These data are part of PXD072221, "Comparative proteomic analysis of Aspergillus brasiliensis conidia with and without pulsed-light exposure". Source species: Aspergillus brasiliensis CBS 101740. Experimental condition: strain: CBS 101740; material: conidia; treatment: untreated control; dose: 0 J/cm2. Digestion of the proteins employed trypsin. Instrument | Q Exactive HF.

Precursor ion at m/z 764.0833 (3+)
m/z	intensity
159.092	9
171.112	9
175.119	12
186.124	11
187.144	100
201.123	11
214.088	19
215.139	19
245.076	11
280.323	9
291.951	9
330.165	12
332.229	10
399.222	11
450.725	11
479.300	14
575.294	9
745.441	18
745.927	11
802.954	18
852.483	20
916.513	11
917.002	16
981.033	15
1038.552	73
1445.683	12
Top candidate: TLDEQVDATLDRLLVEFGKK (0.90)
PTMs: none
Molecular formula: C101H168N26O34
Theoretical neutral mass: 2289.2216 Da
Precursor mass error: +2.8 ppm
Explained intensity: 69%
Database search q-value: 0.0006
Residues the ladder does not order: T1-L2, A8-E16, G18-K20
Labelled peaks:
332.229  y3
479.300  y4
745.441  y13++
802.954  y14++
852.483  y15++
916.513  y16++
981.033  y17++
1038.552  y18++
215.139  b2
330.165  b3
187.144  a2
186.124  int GK
245.076  int DE